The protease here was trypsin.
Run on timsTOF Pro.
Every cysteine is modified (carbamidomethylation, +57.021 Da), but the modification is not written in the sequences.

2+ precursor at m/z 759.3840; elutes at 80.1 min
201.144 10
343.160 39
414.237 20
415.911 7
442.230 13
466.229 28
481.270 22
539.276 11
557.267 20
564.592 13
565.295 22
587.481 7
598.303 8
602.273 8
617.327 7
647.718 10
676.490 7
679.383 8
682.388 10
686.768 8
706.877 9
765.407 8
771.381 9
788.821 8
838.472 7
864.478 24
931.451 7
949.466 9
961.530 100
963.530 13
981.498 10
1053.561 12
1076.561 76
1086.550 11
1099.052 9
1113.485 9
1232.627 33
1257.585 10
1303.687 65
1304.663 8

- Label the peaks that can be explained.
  [(466.229, "y4"), (565.295, "y5"), (765.407, "y7"), (864.478, "y8"), (961.530, "y9"), (481.270, "y9(2+)"), (1076.561, "y10"), (1303.687, "y13"), (343.160, "b4"), (442.230, "b5"), (414.237, "a5")]

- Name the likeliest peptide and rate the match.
  * DVAGVDPVSLVGFDK [secure, 99%]